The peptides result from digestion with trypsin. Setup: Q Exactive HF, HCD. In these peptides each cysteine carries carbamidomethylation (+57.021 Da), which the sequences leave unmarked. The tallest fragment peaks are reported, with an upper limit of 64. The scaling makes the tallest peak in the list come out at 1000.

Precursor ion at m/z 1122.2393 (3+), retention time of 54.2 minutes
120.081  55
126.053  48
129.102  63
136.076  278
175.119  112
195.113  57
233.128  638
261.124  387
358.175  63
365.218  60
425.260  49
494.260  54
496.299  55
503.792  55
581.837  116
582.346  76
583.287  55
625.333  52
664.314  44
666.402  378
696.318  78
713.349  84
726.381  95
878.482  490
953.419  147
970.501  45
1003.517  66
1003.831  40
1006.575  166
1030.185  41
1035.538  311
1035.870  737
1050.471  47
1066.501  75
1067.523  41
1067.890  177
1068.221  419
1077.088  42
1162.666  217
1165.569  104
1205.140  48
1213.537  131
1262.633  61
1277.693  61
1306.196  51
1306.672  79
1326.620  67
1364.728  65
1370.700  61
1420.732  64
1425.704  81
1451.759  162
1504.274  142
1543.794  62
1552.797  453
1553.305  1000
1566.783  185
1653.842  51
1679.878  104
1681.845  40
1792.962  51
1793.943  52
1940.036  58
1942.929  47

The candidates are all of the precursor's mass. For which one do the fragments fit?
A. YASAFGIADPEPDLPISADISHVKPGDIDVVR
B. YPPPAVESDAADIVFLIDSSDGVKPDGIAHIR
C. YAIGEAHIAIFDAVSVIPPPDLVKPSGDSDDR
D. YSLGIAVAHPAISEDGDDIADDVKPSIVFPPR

(B)
Tally of matched b and y ions: 1 for A, 26 for B, 1 for C and 1 for D.

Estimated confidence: high
Explained peaks:
imm(F)	120.081
imm(Y)	136.076
y1	175.119
internal-PP	195.113
a2	233.128
b2	261.124
b3	358.175
internal-PPAV	365.218
y3	425.260
internal-PPAVE	494.260
y4	496.299
y9^2	503.792
y11^2	581.837
b6	625.333
y6	666.402
y14^2	726.381
y8	878.482
y9	1006.575
y30^3	1035.538
y30^3+i	1035.870
y31^3	1067.890
y31^3+i	1068.221
y11	1162.666
y23^2	1205.140
b12	1213.537
y12	1277.693
b13	1326.620
y13	1364.728
y26^2	1370.700
y14	1451.759
y29^2	1504.274
y30-H2O^2	1543.794
y30^2	1552.797
y30^2+i	1553.305
y15	1566.783
y16	1679.878
y17	1792.962
y18	1940.036